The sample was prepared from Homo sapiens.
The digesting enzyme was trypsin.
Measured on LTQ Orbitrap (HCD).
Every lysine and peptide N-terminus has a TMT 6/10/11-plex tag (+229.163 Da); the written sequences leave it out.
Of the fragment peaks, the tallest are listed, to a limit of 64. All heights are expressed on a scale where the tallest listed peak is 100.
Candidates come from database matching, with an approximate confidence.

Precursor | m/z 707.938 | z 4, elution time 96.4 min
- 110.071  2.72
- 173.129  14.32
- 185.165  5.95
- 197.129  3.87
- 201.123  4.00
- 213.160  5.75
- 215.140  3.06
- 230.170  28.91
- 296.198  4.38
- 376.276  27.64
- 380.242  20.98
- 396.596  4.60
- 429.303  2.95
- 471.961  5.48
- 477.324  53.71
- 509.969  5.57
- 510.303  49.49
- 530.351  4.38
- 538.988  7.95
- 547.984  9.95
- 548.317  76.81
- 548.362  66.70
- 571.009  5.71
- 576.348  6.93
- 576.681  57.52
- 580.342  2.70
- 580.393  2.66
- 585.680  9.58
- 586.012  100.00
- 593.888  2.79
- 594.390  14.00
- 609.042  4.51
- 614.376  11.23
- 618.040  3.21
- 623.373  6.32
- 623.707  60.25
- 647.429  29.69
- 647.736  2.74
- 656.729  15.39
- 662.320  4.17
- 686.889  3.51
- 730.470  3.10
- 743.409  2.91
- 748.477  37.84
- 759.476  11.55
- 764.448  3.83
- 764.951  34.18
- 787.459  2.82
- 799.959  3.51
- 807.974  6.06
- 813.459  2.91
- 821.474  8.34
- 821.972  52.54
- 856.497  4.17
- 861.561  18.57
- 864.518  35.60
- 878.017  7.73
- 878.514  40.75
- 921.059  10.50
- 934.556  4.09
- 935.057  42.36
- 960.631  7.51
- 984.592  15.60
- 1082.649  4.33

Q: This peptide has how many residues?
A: Residue count: 18.

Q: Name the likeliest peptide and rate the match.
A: KGDAKPEDNLLVLTVATK - 99%

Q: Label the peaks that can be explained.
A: TV-CO internal at 173.129 | LV-CO internal at 185.165 | LT-H2O internal at 197.129 | TV internal at 201.123 | LV internal at 213.160 | LT internal at 215.140 | tag ion at 230.170 | y1 at 376.276 | b3 2+ at 380.242 | b5 3+ at 396.596 | AK internal at 429.303 | b7 3+ at 471.961 | y2 at 477.324 | b8 3+ at 510.303 | y3-H2O at 530.351 | b9 3+ at 548.317 | y3 at 548.362 | b10 3+ at 586.012 | b5 2+ at 594.390 | b11 3+ at 623.707 | y4 at 647.429 | b12 3+ at 656.729 | y5-H2O at 730.470 | y5 at 748.477 | b3 at 759.476 | y12-NH3 2+ at 764.448 | b8 2+ at 764.951 | b9-NH3 2+ at 813.459 | b9 2+ at 821.972 | y6 at 861.561 | b10 2+ at 878.514 | b11 2+ at 935.057 | y7 at 960.631 | b12 2+ at 984.592 | b14-H2O 2+ at 1082.649

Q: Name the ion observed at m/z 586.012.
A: The m/z 586.012 peak is b10 3+, meaning the first 10 residues (KGDAKPEDNL), charge 3+.

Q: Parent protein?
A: Procollagen-lysine,2-oxoglutarate 5-dioxygenase 1 (PLOD1, Q02809), residues 19 to 36.

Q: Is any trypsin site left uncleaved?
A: 1, C-terminal to K1.

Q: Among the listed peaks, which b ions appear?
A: b3, b5, b7, b8, b9, b10, b11 and b12.